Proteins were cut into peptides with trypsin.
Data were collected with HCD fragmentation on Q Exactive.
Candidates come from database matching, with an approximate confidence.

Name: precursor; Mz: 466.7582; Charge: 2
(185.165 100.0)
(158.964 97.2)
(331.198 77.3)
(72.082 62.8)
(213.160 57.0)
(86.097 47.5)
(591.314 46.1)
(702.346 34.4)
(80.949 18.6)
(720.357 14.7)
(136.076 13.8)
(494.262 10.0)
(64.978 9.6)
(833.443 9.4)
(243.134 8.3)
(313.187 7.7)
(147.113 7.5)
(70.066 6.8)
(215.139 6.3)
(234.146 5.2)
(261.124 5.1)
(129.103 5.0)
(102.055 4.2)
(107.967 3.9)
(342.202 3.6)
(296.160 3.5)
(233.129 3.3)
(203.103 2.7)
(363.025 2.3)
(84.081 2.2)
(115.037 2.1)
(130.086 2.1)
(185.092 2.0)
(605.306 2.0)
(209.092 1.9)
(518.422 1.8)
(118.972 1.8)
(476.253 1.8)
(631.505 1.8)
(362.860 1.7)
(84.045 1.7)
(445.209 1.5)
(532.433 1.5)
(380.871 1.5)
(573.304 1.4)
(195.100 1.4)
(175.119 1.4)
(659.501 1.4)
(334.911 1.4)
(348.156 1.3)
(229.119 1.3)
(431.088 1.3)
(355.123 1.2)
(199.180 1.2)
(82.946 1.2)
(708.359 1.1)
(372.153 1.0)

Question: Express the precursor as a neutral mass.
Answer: The expression (m/z − 1.00728) × 2 evaluates to 931.502 Da.

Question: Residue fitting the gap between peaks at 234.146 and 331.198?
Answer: Between the peaks lies a gap of 97.052, matching proline (P), for which the residue mass is 97.053.

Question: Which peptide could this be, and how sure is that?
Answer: VLEPYPSK, probability 0.99

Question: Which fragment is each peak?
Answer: 185.17 a2 | 331.20 y3 | 72.08 imm(V) | 213.16 b2 | 86.10 imm(L/I) | 591.31 y5 | 702.35 y6-H2O | 720.36 y6 | 136.08 imm(Y) | 494.26 y4 | 833.44 y7 | 243.13 int. LE | 313.19 y3-H2O | 147.11 y1 | 70.07 imm(P) | 215.14 int. LE-CO | 234.15 y2 | 261.12 int. PY | 129.10 y1-H2O | 102.06 imm(E) | 342.20 b3 | 296.16 y5 2+ | 233.13 int. PY-CO | 84.08 imm(K-NH3) | 130.09 y1-NH3 | 185.09 int. PS | 476.25 y4-H2O | 84.05 imm(E-H2O) | 445.21 int. PYPS | 573.30 y5-H2O | 348.16 int. YPS

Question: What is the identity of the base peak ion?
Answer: For m/z 185.165, the assignment is a2: the first 2 residues (VL), charge 1+, minus CO.

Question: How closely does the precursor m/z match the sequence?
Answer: m/z calculated: 466.7580. Resulting error: +0.4 ppm.

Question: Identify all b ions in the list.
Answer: b2 and b3.

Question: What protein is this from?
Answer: Leucine--tRNA ligase, cytoplasmic (LARS1, Q9P2J5), residues 271 to 278.